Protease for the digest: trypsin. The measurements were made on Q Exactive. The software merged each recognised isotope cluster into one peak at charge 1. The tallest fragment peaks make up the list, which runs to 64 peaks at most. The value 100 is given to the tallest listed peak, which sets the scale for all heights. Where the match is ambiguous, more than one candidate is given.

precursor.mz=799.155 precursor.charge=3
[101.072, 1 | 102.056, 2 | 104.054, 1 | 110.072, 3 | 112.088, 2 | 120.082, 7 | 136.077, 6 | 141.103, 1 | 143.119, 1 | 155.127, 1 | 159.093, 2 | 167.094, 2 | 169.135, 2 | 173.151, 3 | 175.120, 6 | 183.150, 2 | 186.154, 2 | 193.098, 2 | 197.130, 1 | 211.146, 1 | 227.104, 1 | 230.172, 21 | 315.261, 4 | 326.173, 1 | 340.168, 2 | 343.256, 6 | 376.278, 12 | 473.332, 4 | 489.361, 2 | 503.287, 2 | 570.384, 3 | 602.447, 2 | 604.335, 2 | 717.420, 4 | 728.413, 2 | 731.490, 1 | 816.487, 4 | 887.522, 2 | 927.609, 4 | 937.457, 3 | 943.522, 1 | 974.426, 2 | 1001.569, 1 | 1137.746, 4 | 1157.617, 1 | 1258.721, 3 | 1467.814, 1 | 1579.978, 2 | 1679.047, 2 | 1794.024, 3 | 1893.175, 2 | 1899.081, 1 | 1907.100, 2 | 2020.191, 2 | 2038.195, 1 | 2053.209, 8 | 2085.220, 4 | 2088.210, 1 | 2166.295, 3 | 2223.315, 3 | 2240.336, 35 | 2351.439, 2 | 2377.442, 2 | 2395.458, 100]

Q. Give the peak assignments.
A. imm. E = 102.056; imm. R-17 = 112.088; whole tag = 230.172; a1 = 315.261; internal PVE = 326.173; b1 = 343.256; y1 = 376.278; y2 = 489.361; b2 = 503.287; y3 = 602.447; b3 = 604.335; b4 = 717.420; y4 = 731.490; b5 = 816.487; b6 = 887.522; y6 = 927.609; b7 = 1001.569; y8 = 1137.746; b9 = 1258.721; y12 = 1579.978; y13 = 1679.047; b14 = 1794.024; y15 = 1893.175; b15 = 1907.100; b16 = 2020.191; y16 = 2053.209; precursor = 2395.458

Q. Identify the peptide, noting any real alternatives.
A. (tmt)-IC(cam)TIVANTRPLPVELLK(tmt)
Reliability: confident
Could also be: nothing close

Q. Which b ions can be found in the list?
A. b1, b2, b3, b4, b5, b6, b7, b9, b14, b15 and b16.

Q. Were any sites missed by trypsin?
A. It has none.

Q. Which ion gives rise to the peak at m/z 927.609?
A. m/z 927.609 corresponds to y6, i.e. the last 6 residues (PVELLK), charge 1+.

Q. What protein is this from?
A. Zinc-type alcohol dehydrogenase-like protein (H16_B1699, Q0K0J0), residues 244 to 260.